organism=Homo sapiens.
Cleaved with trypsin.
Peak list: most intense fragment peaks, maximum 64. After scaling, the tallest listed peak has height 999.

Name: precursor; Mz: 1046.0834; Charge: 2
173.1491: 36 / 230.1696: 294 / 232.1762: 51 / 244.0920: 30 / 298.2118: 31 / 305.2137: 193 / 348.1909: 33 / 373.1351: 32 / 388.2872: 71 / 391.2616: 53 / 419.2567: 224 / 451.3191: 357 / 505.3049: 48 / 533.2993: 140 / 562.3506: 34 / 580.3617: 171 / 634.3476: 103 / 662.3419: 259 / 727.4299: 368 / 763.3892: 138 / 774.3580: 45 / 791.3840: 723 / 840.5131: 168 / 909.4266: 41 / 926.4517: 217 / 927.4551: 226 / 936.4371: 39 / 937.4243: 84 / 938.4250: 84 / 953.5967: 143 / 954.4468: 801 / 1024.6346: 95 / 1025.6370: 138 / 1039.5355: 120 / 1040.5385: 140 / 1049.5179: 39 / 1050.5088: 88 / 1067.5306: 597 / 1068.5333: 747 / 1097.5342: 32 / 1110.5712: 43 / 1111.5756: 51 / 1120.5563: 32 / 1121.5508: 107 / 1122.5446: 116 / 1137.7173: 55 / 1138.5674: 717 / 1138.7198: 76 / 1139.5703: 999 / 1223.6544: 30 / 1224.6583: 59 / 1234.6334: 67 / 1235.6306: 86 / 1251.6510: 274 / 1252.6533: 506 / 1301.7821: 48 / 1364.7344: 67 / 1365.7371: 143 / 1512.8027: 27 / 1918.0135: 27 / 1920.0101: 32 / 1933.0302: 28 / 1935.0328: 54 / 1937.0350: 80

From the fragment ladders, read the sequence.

Neutral precursor mass: 2090.152 Da, from m/z 1046.0834 at charge 2+.

y series from the C-terminal end, starting value H2O + H+ (19.018):
y1 451.3191: +432.3013 = K(+304.21)
y2 580.3617: +129.0426 = E
y3 727.4299: +147.0682 = F
y4 840.5131: +113.0832 = L/I
y5 953.5967: +113.0836 = L/I
y6 1024.6346: +71.0379 = A
y7 1137.7173: +113.0827 = L/I
Gap from the last y ion to MH+: 953.44 = a stretch that the mass alone does not identify

b series, read from the N-terminus, starting from a proton (1.007):
b1 419.2567: +418.2494 = N with the terminal +304.21
b2 533.2993: +114.0426 = N
b3 662.3419: +129.0426 = E
b4 791.3840: +129.0421 = E
b5 954.4468: +163.0628 = Y
b6 1067.5306: +113.0838 = L/I
b7 1138.5674: +71.0368 = A
b8 1251.6510: +113.0836 = L/I
b9 1364.7344: +113.0834 = L/I
What remains between the final b ion and the whole peptide (MH+, less water)? 708.41 = a stretch that the mass alone does not identify

The match is (+304.21)-NNEEYLALIFEK(+304.21) (calculated mass 2090.155 Da). Note that the steps do not separate L from I.

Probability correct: 0.99
Explained peaks:
b7+ 13C	1139.5703
b5+	954.4468
b6+ 13C	1068.5333
b4+	791.3840
b7+	1138.5674
b6+	1067.5306
y3+	727.4299
y1+	451.3191
b8+	1251.6510
b3+	662.3419
a5+ 13C	927.4551
b1+	419.2567
a5+	926.4517
whole tag	305.2137
y2+	580.3617
y4+	840.5131
y5+	953.5967
a6+ 13C	1040.5385
b2+	533.2993
a4+	763.3892
a6+	1039.5355
b7-NH3+ 13C	1122.5446
b7-NH3+	1121.5508
a3+	634.3476
y6+	1024.6346
b6-NH3+	1050.5088
b8-NH3+ 13C	1235.6306
b5-NH3+ 13C	938.4250
b5-NH3+	937.4243
y7+ 13C	1138.7198
b8-NH3+	1234.6334
b9+	1364.7344
y7+	1137.7173
a1+	391.2616
a7+ 13C	1111.5756
a2+	505.3049
b4-NH3+	774.3580
a7+	1110.5712
b6-H2O+	1049.5179
b5-H2O+	936.4371
y2-H2O+	562.3506
int. YLA	348.1909
b7-H2O+	1120.5563
int. NEE	373.1351
int. LAL	298.2118
int. NE	244.0920
a8+	1223.6544